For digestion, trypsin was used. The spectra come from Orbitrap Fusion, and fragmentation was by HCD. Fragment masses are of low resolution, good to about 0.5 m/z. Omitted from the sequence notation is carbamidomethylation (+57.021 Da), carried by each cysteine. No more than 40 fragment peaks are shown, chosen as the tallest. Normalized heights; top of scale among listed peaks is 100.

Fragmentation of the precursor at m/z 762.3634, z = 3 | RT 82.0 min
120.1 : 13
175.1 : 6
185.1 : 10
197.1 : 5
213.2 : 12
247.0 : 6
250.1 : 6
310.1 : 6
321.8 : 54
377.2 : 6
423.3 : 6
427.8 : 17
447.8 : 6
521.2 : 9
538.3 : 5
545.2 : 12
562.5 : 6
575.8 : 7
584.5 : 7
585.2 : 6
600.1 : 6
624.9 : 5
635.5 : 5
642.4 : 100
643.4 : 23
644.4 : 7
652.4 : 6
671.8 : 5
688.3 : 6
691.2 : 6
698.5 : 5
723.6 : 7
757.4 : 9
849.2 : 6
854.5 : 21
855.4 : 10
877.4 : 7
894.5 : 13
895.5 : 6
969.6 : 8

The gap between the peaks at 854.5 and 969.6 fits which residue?
The residue mass of aspartate (D) is 115.0, which matches the gap of 115.1.

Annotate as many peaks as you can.
m/z 642.4: y6
m/z 321.8: y6^2
m/z 643.4: y6 13C
m/z 854.5: y8
m/z 427.8: y8^2
m/z 120.1: imm F
m/z 894.5: b9
m/z 545.2: y5
m/z 855.4: y8 13C
m/z 757.4: y7
m/z 969.6: y9
m/z 584.5: b12-H2O^2
m/z 723.6: b7
m/z 877.4: b9-NH3
m/z 175.1: y1
m/z 310.1: b3
m/z 377.2: y3
m/z 423.3: b4
m/z 895.5: b9 13C
m/z 197.1: b2
m/z 538.3: b5

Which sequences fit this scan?
VPLIDGQGNFGSMDPDPPAAMR
Confidence: 99%
Runners-up: nothing close

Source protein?
DNA gyrase subunit A (gyrA, A0ABU5LQP7, Sphingomonas sanguinis), residues 105 to 126; it is shared, with other genes numbering 1.

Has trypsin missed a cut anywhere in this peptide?
None present.

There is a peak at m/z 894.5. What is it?
That peak, m/z 894.5, is b9: the first 9 residues (VPLIDGQGN), charge 1+.